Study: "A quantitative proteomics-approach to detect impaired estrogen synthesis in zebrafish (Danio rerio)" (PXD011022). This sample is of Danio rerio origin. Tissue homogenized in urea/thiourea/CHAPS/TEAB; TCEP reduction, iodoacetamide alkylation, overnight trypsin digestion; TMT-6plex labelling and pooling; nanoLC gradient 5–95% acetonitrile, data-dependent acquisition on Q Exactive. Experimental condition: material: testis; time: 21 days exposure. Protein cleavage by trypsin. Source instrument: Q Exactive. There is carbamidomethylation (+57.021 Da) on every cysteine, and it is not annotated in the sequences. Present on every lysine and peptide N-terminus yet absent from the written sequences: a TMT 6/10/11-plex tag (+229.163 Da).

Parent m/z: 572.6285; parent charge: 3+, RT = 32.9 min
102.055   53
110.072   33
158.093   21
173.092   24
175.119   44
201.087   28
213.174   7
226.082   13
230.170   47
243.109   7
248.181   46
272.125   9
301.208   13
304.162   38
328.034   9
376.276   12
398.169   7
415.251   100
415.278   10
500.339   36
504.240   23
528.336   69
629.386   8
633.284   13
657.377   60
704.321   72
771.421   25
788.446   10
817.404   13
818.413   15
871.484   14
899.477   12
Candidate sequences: {"ANLENQIAEAEER": "very strong, 99%"}
Share of listed intensity explained: 82%
Backbone bonds with an ion: 11 of 12
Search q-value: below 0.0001
Protein: Keratin, type II cytoskeletal 8 (krt8, Q6NWF6)
Protein positions: 353-365
Species: Danio rerio
Measured neutral mass: 1714.864 Da
Stretches of unproven order: A10-E11
Matched peaks:
175.119: y(1) +R
304.162: y(2) +E
504.240: y(4) +AE
633.284: y(5) +E
704.321: y(6) +A
817.404: y(7) +I
301.208: b(1) +A
415.251: b(2) +N
528.336: b(3) +L
657.377: b(4) +E
771.421: b(5) +N
899.477: b(6) +Q
158.093: y(1)-NH3
500.339: a(3)
629.386: a(4)
871.484: a(6)
173.092: int. AE-CO
201.087: int. AE
243.109: int. NQ
272.125: int. AEA
102.055: Imm-E
230.170: cleaved tag